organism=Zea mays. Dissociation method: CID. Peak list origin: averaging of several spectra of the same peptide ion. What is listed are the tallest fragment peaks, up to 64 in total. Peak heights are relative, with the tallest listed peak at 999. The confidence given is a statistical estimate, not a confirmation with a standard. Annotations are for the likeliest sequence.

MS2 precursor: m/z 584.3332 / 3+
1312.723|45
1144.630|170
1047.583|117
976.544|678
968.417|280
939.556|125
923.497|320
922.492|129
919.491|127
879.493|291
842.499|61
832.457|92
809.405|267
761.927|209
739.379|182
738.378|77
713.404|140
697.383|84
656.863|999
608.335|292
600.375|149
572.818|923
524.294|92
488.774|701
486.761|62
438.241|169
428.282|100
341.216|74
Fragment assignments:
* 341.216 = y3
* 438.241 = RPSP internal
* 488.774 = y9(2+)
* 524.294 = y10(2+)
* 572.818 = y11(2+)
* 608.335 = y12(2+)
* 656.863 = y13(2+)
* 713.404 = y14(2+)
* 761.927 = y15(2+)
* 879.493 = y8
* 976.544 = y9
* 1047.583 = y10
* 1144.630 = y11
* 1312.723 = y13
Best match: EVPLPAPAPPTRPSPPK (0.99)
Modifications: none
Intensity explained: 70%